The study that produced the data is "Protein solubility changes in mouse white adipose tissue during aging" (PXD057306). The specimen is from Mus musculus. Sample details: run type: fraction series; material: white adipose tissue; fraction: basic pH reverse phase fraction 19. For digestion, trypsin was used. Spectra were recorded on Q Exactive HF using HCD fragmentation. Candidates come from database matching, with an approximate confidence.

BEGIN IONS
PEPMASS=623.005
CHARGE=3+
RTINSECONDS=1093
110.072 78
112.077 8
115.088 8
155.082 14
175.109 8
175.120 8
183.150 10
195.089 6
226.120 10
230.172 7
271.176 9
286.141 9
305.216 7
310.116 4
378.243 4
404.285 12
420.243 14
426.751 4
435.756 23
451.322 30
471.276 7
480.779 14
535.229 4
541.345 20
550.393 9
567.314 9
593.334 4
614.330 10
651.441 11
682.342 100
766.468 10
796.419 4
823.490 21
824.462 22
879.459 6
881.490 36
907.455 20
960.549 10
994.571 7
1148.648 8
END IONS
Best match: [TMTpro]-DFDPQHGDTVK[TMTpro], 99%
Modifications: a TMTpro tag on the N-terminus and a TMTpro tag on K11
Intensity explained: 61%
Backbone bonds with an ion: 9 of 10
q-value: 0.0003
From protein: Tyrosine-protein kinase HCK (Hck, P08103)
Protein positions: 184-194
Matched peaks:
451.32  y1
550.39  y2
651.44  y3
766.47  y4
823.49  y5
960.55  y6
480.78  y6++
593.33  y8++
420.24  b1
567.31  b2
682.34  b3
907.46  b5
879.46  a5
195.09  int(HG)
226.12  int(PQ)
310.12  int(HGD)
535.23  int(PQHGD)
110.07  imm H
305.22  whole tag